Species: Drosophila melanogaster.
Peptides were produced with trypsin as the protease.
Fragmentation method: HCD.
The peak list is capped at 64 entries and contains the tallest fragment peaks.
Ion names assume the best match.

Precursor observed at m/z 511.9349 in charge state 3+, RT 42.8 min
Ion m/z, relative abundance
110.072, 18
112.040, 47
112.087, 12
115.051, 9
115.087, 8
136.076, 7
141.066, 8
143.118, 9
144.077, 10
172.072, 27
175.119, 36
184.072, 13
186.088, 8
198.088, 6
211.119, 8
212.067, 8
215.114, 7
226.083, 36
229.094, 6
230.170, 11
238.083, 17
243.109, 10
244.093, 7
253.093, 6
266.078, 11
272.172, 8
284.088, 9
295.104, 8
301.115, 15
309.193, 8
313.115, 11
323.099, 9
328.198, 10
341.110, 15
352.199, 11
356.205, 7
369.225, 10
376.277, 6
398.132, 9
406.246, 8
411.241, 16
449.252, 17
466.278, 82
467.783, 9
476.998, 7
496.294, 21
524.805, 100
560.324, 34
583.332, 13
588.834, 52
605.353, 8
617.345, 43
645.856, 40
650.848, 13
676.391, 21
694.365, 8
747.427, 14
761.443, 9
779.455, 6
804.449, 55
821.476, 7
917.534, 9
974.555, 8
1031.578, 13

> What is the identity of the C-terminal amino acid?
The residue is arginine (R).

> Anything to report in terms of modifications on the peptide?
Yes. What should be reported: acetylation on the N-terminus.

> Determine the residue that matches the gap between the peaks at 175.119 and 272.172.
They sit 97.053 apart, and that matches proline (P) (residue mass 97.053).

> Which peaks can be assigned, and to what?
- y1 +R, 175.12
- y2 +P, 272.17
- y3 +P, 369.23
- y4 +P, 466.28
- y8, 821.48
- y8^2, 411.24
- y9^2 +L, 467.78
- y10^2 +G, 496.29
- y11^2 +G, 524.81
- y12^2 +A, 560.32
- y13^2 +G, 588.83
- y14^2 +G, 617.35
- y15^2 +G, 645.86
- b2 +[+42.0106]-SN, 244.09
- b3 +G, 301.12
- y3-17, 352.20
- y4-17, 449.25
- y5-17, 605.35
- y6-17, 676.39
- y7-17, 747.43
- y8-17, 804.45
- y9-17, 917.53
- y10-17, 974.56
- y11-17, 1031.58
- y16-17^2, 694.37
- b2-18, 226.08
- b3-17, 284.09
- b4-17, 341.11
- b5-17, 398.13
- int. GG, 115.05
- int. NG-28, 144.08
- int. NG, 172.07
- int. GGA, 186.09
- int. NGG, 229.09
- int. GGGA, 243.11
- int. GAAR, 356.21
- immonium R-17, 112.09

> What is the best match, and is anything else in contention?
[+42.0106]-SNGGGAGGLGAARPPPR
Conf.: secure

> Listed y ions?
y1, y2, y3, y4, y8, y9, y10, y11, y12, y13, y14 and y15.

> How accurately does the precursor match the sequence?
Expected m/z 511.9342; deviation +1.4 ppm.

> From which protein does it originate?
MIP01221p (SC35-RB, C1C547), residues 2 to 18 (not unique: other genes encoding it, 1).

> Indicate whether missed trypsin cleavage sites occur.
None were missed.